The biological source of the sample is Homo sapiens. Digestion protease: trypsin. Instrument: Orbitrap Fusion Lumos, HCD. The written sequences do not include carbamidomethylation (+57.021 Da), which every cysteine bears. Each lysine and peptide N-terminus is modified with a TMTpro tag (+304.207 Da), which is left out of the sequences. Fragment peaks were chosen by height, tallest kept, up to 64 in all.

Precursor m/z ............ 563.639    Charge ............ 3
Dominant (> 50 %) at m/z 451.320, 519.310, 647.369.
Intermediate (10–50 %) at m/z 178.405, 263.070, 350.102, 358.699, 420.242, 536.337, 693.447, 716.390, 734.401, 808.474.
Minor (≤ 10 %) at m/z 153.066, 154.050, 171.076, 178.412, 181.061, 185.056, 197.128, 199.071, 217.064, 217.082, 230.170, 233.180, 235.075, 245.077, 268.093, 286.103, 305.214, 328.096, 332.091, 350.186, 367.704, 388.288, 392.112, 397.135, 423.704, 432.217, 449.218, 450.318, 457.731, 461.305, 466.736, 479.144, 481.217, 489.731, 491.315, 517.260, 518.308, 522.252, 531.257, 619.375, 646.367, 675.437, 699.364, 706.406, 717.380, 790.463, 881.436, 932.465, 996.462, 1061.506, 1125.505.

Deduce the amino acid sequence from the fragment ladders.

Precursor m/z 563.639 at 3+ works out to 1687.895 Da neutral mass.

The y-ion series, read from the C-terminus, with a start of 19.018 (water plus a proton):
y1 451.320: +432.302 = K(+304.21)
y3 693.447: +242.127 = a gap consistent with E + L/I
y4 808.474: +115.027 = D
Last y ion to MH+: 880.43 = a gap of unknown composition

b series | from N-terminus | start H+ (1.007):
b1 420.242: +419.235 = D with the terminal +304.21
b2 519.310: +99.068 = V
b3 647.369: +128.059 = Q
b4 734.401: +87.032 = S
b5 881.436: +147.035 = M(+15.99)
b6 996.462: +115.026 = D
b7 1125.505: +129.043 = E
Final b -> MH+ less water: 545.39 = a gap consistent with K(+304.21) + L/I

b 1125.505 plus y 451.320 differs from the neutral mass plus two protons by 113.08 = L/I

Peptide: DVQSM[+15.9949]DELK | calculated mass: 1687.895 Da. The steps do not tell L from I, so the letters chosen there are not shown by the ladders.

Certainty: 99%
Ions assigned: SM[+15.9949]-H2O internal at 217.06 | DE-CO internal at 217.08 | SM[+15.9949] internal at 235.08 | DE internal at 245.08 | M[+15.9949]D internal at 263.07 | cleaved tag at 305.21 | SM[+15.9949]D-H2O internal at 332.09 | SM[+15.9949]D internal at 350.10 | M[+15.9949]DE internal at 392.11 | b1 at 420.24 | y1 at 451.32 | SM[+15.9949]DE internal at 479.14 | a2 at 491.32 | b2 at 519.31 | a3 at 619.38 | b3 at 647.37 | y3-H2O at 675.44 | y3 at 693.45 | a4 at 706.41 | b4-H2O at 716.39 | b4-NH3 at 717.38 | b4 at 734.40 | y4-H2O at 790.46 | y4 at 808.47 | b5 at 881.44 | b6-CH4SO at 932.47 | b6 at 996.46 | b7-CH4SO at 1061.51 | b7 at 1125.51